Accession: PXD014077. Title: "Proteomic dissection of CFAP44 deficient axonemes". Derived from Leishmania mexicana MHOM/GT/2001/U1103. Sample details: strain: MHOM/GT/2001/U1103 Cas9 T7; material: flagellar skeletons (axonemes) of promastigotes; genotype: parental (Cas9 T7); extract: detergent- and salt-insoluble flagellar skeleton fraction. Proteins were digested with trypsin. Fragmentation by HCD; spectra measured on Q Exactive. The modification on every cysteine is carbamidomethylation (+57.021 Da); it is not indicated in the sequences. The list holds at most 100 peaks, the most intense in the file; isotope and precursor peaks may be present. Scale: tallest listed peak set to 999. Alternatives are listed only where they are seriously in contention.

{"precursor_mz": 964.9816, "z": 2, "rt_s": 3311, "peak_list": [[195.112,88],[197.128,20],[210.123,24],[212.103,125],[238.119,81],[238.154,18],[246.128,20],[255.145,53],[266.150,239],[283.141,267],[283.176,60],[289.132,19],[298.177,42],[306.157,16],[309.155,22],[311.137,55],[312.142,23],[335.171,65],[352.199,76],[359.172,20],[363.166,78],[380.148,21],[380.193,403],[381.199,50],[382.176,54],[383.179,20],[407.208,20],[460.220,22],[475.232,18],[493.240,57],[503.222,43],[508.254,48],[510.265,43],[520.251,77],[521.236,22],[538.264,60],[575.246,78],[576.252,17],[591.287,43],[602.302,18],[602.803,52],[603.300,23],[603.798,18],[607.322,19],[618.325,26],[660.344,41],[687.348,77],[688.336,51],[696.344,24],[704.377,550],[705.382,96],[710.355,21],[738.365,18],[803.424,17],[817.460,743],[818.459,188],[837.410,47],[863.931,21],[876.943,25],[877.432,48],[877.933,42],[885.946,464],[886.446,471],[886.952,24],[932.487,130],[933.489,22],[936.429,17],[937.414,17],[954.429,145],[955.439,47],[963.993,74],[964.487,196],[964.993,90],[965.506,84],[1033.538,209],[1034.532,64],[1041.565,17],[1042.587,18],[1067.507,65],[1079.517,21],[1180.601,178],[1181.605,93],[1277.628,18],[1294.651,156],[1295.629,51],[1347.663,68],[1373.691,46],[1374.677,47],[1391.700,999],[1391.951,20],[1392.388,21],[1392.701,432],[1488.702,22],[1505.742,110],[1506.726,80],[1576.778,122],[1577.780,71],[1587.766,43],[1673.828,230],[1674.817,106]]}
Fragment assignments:
306.157 → y2+ +MR
407.208 → y3+ +T
508.254 → y4+ +T
607.322 → y5+ +V
704.377 → y6+ +P
817.460 → y7+ +I
932.487 → y8+ +D
1033.538 → y9+ +T
1180.601 → y10+ +F
1294.651 → y11+ +N
1391.700 → y12+ +P
696.344 → y12++
1505.742 → y13+ +N
1576.778 → y14+ +A
1673.828 → y15+ +P
837.410 → y15++
885.946 → y16++ +P
538.264 → b6+
289.132 → y2-NH3+
687.348 → y6-NH3+
1277.628 → y11-NH3+
1373.691 → y12-H2O+
1374.677 → y12-NH3+
1488.702 → y13-NH3+
876.943 → y16-H2O++
877.432 → y16-NH3++
238.119 → b3-H2O+
335.171 → b4-H2O+
520.251 → b6-H2O+
521.236 → b6-NH3+
510.265 → a6+
195.112 → int. PP
197.128 → int. PV
212.103 → int. NP
266.150 → int. PPA
283.141 → int. PAN
298.177 → int. PVT
359.172 → int. PNF
363.166 → int. NFT
380.193 → int. PPAN
460.220 → int. PNFT
575.246 → int. PNFTD
591.287 → int. PPANPN
381.199 → int. PPAN isotope
576.252 → int. PNFTD isotope
705.382 → y6+ isotope
818.459 → y7+ isotope
877.933 → y16-NH3++ isotope
886.446 → y16++ isotope
886.952 → y16++ 2nd isotope
933.489 → y8+ isotope
1034.532 → y9+ isotope
1181.605 → y10+ isotope
1392.701 → y12+ isotope
1577.780 → y14+ isotope
Proposed peptide: GTPPANPNFTDIPVTTMR [very strong]
Formula: C84H133N23O27S
Explained intensity: 79%
Bond coverage: 15 of 17
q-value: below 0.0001
Protein's organism: Leishmania mexicana